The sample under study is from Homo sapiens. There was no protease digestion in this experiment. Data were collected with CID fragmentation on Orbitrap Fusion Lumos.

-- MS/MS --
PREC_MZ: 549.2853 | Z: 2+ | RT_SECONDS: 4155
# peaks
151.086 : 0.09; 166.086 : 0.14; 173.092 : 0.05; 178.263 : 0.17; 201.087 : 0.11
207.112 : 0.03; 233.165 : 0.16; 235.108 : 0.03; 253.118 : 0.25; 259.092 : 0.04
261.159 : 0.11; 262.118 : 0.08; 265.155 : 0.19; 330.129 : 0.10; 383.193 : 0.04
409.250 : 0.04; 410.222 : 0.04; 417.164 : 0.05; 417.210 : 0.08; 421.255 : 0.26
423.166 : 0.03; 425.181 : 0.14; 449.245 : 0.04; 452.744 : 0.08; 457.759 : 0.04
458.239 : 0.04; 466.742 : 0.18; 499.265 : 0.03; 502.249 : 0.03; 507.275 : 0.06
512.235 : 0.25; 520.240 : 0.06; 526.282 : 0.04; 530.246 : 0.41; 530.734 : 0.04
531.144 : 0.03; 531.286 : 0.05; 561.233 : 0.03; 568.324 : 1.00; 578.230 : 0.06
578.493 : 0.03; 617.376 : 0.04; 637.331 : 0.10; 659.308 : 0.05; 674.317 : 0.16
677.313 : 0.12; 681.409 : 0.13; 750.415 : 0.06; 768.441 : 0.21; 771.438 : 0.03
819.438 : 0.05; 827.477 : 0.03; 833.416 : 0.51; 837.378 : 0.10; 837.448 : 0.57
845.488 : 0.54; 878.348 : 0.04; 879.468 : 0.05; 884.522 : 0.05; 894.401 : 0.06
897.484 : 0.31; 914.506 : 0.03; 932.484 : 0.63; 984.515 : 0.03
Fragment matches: 166.086: y1 +F | 265.155: y2 +V | 421.255: y3 +R | 568.324: y4 +F | 681.409: y5 +L | 768.441: y6 +S | 897.484: y7 +E | 449.245: y7^2 | 201.087: b2 +AE | 330.129: b3 +E | 417.164: b4 +S | 530.246: b5 +L | 677.313: b6 +F | 833.416: b7 +R | 417.210: b7^2 | 932.484: b8 +V | 466.742: b8^2 | 879.468: y7-H2O | 512.235: b5-H2O | 659.308: b6-H2O | 173.092: a2 | 502.249: a5 | 259.092: internal EE
Peptide candidates:
1. AEESLFRVF (confidence 99%)
Mods: none; Monoisotopic mass: 1096.5553 Da; Bond coverage: 7 of 8; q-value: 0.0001; From protein: Histone-lysine N-methyltransferase EZH1 (EZH1, Q92800); Neutral mass: 1096.556 Da
Looks chimeric with: IFSIREVSF/2 at m/z 549.30, with 253.118: y2 | 261.159: b2 | 617.376: b5 | 637.331: y5 | 750.415: y6 | 837.448: y7 | 845.488: b7 | 984.515: y8